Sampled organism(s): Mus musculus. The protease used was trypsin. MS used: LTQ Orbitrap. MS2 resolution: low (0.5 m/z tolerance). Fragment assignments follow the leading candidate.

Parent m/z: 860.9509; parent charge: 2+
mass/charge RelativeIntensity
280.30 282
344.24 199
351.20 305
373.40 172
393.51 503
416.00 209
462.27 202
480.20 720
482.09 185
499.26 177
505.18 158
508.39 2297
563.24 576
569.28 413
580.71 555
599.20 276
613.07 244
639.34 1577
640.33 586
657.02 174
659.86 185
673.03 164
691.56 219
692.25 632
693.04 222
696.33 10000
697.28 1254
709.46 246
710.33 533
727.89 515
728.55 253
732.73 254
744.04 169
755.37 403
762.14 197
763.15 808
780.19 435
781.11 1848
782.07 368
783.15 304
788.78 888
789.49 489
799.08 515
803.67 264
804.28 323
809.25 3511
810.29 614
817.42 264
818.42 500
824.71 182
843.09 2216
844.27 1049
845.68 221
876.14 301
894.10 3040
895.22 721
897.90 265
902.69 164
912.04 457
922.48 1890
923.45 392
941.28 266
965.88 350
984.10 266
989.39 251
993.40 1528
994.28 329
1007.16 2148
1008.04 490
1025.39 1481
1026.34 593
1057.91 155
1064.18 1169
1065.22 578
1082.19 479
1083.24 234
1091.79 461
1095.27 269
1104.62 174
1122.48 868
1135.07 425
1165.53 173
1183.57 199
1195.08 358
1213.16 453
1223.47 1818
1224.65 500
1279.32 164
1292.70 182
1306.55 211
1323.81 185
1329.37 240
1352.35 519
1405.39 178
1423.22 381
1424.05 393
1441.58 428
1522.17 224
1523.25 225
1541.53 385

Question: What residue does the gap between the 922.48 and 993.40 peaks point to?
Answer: The gap comes to 70.92. The residue that fits is alanine (A), residue mass 71.04.

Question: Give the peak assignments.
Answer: 508.39: y4; 639.34: y5 +M; 696.33: y6 +G; 809.25: y7 +L; 922.48: y8 +L; 993.40: y9 +A; 1122.48: y10 +E; 1223.47: y11 +T; 599.20: b6; 1025.39: b10; 1441.58: b14; 480.20: b5-H2O; 710.33: b7-H2O; 781.11: b8-H2O; 640.33: y5 M+1; 697.28: y6 M+1; 782.07: b8-H2O M+1; 810.29: y7 M+1; 923.45: y8 M+1; 994.28: y9 M+1; 1026.34: b10 M+1; 1224.65: y11 M+1

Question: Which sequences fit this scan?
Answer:
* EPAAETEALLGMDLVR[Label:13C(6)] (0.99)

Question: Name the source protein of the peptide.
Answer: Secernin-1 (Scrn1, Q9CZC8), residues 99 to 114.

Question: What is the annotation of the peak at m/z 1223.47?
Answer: The peak at m/z 1223.47 comes from y11, that is, the last 11 residues (TEALLGMDLVR), charge 1+.